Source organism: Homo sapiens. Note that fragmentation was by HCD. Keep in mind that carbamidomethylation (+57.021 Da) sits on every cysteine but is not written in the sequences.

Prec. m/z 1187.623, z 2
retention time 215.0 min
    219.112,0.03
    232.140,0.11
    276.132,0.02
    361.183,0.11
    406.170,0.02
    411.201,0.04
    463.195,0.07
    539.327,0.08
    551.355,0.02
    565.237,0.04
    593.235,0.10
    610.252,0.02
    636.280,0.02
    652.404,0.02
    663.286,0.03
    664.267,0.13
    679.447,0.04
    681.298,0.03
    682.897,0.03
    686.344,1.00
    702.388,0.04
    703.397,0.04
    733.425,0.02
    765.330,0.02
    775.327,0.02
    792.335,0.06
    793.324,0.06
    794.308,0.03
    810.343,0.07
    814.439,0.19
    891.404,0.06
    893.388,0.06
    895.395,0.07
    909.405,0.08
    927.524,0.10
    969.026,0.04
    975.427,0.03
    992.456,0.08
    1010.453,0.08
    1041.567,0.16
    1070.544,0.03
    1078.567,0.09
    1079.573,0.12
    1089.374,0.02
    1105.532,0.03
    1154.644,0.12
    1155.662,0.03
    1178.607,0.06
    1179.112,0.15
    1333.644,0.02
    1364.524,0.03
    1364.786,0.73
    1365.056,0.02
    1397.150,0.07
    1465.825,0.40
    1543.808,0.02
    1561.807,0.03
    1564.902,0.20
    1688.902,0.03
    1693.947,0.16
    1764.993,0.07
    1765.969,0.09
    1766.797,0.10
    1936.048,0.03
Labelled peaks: y(6) at 686.34 | y(12) at 1364.79 | y(13) at 1465.83 | y(14) at 1564.90 | y(7) at 814.44 | y(9) at 1041.57 | y(15) at 1693.95 | precursor-NH3^2 at 1179.11 | b(7)-NH3 at 664.27 | y(10) at 1154.64 | y(3) at 361.18 | y(2) at 232.14 | b(6)-NH3 at 593.24 | y(8) at 927.52 | y(20)^2 at 1078.57 | b(10) at 1010.45 | b(10)-H2O at 992.46 | b(9) at 909.41 | y(16) at 1764.99 | b(8) at 810.34 | b(8)-H2O at 792.34 | precursor-H2O^2 at 1178.61 | b(9)-H2O at 891.40 | internal PLLNLK at 679.45 | b(2) at 219.11 | b(16) at 1688.90 | y(18) at 1936.05 | b(7) at 681.30 | y(12)^2 at 682.90 | b(7)-H2O at 663.29 | y(13)^2 at 733.43 | b(3) at 276.13 | internal PLLNL at 551.36 | internal YGNA at 406.17
Sequence: FAGYGNAEVTPLLNLKPVEEGR - 99%
Elemental formula: C107H168N28O33; Monoisotopic mass: 2373.2329 Da; Matched intensity: 78%; Protein match: Survival of motor neuron-related-splicing factor 30 (SMNDC1, O75940); Protein positions: 108-129; Observed mass: 2373.231 Da